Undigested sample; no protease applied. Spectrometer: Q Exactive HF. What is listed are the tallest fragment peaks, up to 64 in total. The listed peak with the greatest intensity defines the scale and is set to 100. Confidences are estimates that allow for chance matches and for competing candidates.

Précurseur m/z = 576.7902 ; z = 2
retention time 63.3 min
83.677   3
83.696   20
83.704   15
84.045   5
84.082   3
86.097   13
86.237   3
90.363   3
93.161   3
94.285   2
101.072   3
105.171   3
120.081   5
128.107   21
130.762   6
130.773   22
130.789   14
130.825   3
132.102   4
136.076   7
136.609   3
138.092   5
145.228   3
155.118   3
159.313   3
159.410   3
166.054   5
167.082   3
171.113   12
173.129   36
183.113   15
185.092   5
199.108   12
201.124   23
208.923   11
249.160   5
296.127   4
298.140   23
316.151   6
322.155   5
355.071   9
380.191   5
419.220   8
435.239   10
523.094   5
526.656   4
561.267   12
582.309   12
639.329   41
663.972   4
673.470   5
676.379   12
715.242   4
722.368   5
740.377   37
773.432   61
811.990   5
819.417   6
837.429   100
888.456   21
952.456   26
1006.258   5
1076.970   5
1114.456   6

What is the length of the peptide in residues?
10 residues in total.

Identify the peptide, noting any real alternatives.
1. VTDPTGFLRM[Oxidation] (confidence 99%)

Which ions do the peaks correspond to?
  837.429 y7
  773.432 y7-64
  639.329 y5
  740.377 y6
  173.129 a2
  952.456 y8
  201.124 b2
  298.140 b3-18
  888.456 y8-64
  183.113 b2-18
  86.097 Imm-L/I
  199.108 PT internal
  676.379 y6-64
  171.113 PT-28 internal
  582.309 y4
  435.239 y3
  419.220 y7^2
  316.151 b3
  819.417 y7-18
  722.368 y6-18
  322.155 y2
  120.081 Imm-F
  166.054 y1

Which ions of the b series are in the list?
b2 and b3.

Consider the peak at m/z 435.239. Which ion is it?
The annotation at m/z 435.239 is y3, which stands for the last 3 residues (LRM), charge 1+.

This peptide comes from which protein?
Tetratricopeptide repeat protein 28 (TTC28, Q96AY4), residues 1340 to 1349.